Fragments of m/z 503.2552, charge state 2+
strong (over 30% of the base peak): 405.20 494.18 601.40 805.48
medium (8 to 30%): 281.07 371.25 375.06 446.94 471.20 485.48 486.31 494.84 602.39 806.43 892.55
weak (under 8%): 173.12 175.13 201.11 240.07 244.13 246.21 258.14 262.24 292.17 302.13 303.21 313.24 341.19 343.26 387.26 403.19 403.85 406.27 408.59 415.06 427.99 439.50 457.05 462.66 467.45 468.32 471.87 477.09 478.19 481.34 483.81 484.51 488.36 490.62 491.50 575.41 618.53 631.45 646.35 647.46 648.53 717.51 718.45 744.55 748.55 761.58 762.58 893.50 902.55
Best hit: ISGM[Oxidation]PEISR 99%
Modified residues: oxidation on M4
Precursor mass error: -0.2 ppm
Explained intensity: 59%
Bond coverage: 7 of 8
Order not fixed by the main ion series: P5-E6
Matched peaks: [(173.12, "a2"), (175.13, "y1"), (201.11, "b2"), (258.14, "b3"), (262.24, "y2"), (375.06, "y6++"), (387.26, "b4-H2O"), (405.20, "b4"), (406.27, "b4 isotope"), (446.94, "y8++"), (494.18, "precursor-H2O++"), (601.40, "y5"), (602.39, "y5 isotope"), (631.45, "b6"), (744.55, "b7"), (805.48, "y7"), (806.43, "y7 isotope"), (892.55, "y8"), (893.50, "y8 isotope")]

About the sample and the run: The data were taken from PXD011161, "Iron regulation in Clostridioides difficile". Source species: Clostridioides difficile 050-P50-2011. Cleavage enzyme: trypsin. Instrument used: LTQ Orbitrap Elite. Fragmentation used: CID. Fragment m/z values are accurate only to about 0.5.